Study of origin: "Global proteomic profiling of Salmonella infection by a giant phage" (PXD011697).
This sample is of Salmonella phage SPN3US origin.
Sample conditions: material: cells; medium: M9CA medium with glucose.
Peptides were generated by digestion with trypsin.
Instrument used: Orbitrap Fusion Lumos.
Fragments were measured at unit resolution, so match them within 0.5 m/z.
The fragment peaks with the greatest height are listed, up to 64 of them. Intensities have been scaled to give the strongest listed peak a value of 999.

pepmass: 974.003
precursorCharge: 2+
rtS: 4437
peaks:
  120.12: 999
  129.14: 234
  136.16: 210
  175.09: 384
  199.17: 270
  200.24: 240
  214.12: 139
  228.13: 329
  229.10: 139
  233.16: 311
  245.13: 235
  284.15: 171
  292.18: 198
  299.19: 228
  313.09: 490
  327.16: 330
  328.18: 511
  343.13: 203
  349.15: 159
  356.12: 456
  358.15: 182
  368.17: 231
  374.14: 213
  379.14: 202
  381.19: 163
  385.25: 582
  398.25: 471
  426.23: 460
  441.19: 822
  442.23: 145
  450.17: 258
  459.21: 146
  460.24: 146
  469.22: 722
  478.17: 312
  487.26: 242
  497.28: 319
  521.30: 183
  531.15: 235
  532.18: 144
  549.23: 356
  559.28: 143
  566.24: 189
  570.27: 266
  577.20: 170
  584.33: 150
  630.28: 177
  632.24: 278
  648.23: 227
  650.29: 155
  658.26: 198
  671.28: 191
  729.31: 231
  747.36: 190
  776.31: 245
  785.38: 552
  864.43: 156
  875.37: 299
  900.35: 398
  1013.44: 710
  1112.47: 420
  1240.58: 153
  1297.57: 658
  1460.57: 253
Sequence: EPFLYGQVLDNTGQPIR (0.99)
Calculated monoisotopic mass: 1945.9898 Da; Observed mass: 1945.991 Da; Residues whose order the peaks leave open: E1-F3, G13-Q14, P15-I16
Ion assignments: 120.12 imm F; 175.09 y1; 199.17 a2; 356.12 b3-H2O; 368.17 y3-NH3; 374.14 b3; 385.25 y3; 459.21 a4; 469.22 b4-H2O; 487.26 b4; 570.27 y5; 632.24 b5-H2O; 650.29 b5; 671.28 y6; 785.38 y7; 900.35 y8; 1013.44 y9; 1112.47 y10; 1240.58 y11; 1297.57 y12; 1460.57 y13